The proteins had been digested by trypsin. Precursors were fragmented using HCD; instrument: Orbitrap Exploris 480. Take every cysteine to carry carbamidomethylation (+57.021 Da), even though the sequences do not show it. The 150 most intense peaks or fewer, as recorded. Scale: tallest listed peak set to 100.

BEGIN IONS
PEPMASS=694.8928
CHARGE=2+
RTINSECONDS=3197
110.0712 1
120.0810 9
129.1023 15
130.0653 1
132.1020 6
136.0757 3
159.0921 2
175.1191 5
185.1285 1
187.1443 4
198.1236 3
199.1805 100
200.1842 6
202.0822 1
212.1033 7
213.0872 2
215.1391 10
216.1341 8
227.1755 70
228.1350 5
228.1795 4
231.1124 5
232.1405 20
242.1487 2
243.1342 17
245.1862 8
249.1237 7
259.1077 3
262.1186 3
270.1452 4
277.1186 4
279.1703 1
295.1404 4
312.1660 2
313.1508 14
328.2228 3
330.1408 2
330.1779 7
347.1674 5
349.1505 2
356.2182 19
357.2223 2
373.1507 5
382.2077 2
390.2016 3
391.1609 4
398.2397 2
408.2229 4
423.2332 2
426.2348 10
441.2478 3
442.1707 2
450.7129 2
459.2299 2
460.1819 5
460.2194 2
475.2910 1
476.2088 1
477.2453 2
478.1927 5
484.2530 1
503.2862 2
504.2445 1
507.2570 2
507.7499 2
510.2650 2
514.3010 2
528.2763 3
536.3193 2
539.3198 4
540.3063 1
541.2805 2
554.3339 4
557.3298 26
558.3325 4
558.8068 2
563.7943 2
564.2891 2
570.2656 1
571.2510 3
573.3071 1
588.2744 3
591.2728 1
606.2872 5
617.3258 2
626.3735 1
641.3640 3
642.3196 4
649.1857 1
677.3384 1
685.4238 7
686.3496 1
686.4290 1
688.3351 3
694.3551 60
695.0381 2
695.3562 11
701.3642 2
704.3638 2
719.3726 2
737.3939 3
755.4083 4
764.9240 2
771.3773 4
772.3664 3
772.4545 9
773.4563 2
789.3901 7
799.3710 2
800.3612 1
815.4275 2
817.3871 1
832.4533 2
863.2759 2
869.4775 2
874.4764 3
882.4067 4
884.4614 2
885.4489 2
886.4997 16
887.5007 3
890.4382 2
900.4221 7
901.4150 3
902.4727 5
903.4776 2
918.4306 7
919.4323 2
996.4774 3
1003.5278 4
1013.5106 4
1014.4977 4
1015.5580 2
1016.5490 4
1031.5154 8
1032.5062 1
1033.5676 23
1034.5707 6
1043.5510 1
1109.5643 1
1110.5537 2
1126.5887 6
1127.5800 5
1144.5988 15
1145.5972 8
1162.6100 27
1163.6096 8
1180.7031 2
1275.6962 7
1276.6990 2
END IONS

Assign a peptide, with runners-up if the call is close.
ILEFNSKPNTLL
Match probability: 99%
Lower-ranked matches: nothing close

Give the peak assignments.
ion	m/z
Imm-F	120.0810
y1	132.1020
internal-TL-28	187.1443
internal-SK-18	198.1236
a2	199.1805
a2 isotope	200.1842
internal-NS	202.0822
internal-PN	212.1033
internal-TL	215.1391
internal-SK	216.1341
b2	227.1755
b2 isotope	228.1795
internal-LE	243.1342
y2	245.1862
internal-EF-28	249.1237
internal-EF-18	259.1077
internal-FN	262.1186
internal-EF	277.1186
internal-PNT-18	295.1404
internal-NSK-18	312.1660
internal-PNT	313.1508
a3	328.2228
internal-NSK	330.1779
internal-FNS	349.1505
b3	356.2182
b3 isotope	357.2223
internal-EFN-18	373.1507
internal-LEF	390.2016
internal-EFN	391.1609
b7-17^2+	408.2229
internal-PNTL	426.2348
internal-KPNT	441.2478
a4	475.2910
internal-FNSK	477.2453
internal-EFNS	478.1927
b4	503.2862
internal-LEFN	504.2445
y5-18	539.3198
y5-17	540.3063
y5	557.3298
y5 isotope	558.3325
b10-18^2+	563.7943
b10-17^2+	564.2891
b5	617.3258
y6	685.4238
b6-18	686.3496
y6 isotope	686.4290
b6	704.3638
y7	772.4545
y7 isotope	773.4563
b7-17	815.4275
b7	832.4533
y8-17	869.4775
y8	886.4997
y8 isotope	887.5007
y9-18	1015.5580
y9-17	1016.5490
y9	1033.5676
y9 isotope	1034.5707
b9	1043.5510
b10-18	1126.5887
b10	1144.5988
b10 isotope	1145.5972
y10	1162.6100
y10 isotope	1163.6096
y11	1275.6962
y11 isotope	1276.6990

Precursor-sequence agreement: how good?
Error in ppm: 0.0 (calculated m/z 694.8928).